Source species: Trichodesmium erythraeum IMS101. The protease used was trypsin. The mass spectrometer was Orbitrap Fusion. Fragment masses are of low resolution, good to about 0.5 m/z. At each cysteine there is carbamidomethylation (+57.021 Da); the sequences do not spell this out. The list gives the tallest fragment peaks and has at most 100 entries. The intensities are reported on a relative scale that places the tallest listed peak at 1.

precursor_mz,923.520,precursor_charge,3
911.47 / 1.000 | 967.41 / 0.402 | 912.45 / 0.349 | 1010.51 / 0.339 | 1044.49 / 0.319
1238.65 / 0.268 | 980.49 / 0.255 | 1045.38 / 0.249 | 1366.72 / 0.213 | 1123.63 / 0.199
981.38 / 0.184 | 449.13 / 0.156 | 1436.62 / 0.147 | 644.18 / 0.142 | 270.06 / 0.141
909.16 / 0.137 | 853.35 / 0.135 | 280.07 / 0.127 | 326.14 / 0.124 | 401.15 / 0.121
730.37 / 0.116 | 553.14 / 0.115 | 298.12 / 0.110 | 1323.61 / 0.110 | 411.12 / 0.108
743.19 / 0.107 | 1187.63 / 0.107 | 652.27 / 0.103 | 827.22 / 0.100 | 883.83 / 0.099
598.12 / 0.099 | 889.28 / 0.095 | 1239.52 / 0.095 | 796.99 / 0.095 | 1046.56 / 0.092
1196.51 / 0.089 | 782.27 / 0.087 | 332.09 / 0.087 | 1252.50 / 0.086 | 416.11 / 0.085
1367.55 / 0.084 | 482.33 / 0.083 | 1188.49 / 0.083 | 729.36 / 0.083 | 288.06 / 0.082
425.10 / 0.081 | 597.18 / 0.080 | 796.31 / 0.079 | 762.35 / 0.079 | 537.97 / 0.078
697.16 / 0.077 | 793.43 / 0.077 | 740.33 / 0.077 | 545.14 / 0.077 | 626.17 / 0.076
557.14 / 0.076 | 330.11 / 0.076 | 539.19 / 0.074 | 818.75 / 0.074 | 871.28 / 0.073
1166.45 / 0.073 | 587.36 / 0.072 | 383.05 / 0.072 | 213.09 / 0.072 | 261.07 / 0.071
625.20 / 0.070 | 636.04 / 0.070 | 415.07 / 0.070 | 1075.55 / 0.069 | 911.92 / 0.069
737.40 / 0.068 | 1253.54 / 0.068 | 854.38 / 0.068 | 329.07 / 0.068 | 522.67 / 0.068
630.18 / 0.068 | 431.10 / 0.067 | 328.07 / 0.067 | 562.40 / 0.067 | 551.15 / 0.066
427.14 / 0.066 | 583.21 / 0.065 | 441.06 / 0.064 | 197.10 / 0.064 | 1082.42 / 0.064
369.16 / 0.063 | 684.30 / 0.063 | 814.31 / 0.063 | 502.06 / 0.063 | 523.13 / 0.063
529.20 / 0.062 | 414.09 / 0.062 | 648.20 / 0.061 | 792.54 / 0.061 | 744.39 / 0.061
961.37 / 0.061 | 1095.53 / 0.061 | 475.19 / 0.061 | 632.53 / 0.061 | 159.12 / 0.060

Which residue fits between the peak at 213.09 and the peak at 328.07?
Delta = 114.98; match: aspartate (D) (residue mass 115.03).

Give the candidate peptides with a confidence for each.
{"LVDKLGSTFLLPVEVIPM[+15.9949]AMNPVIR": "90%", "LVDKLGSTFLLPVEVIPMAM[+15.9949]NPVIR": "10%"}
The site of the modification is ambiguous.

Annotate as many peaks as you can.
213.09  b(2)
288.06  y(2)
328.07  b(3)
598.12  y(5)
729.36  y(6)
743.19  y(13)(2+)
911.47  b(17)(2+)
1044.49  y(9)
1045.38  y(9)+i
1187.63  b(11)
1188.49  b(11)+i
1238.65  y(11)-H2O
1239.52  y(11)-H2O+i

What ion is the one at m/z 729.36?
m/z 729.36 is due to y(6), that is, the last 6 residues (MNPVIR), charge 1+.

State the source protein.
Ribose-5-phosphate isomerase A (rpiA, Q111U2), residues 131 to 155.

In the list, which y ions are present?
y2, y5, y6, y9 and y13.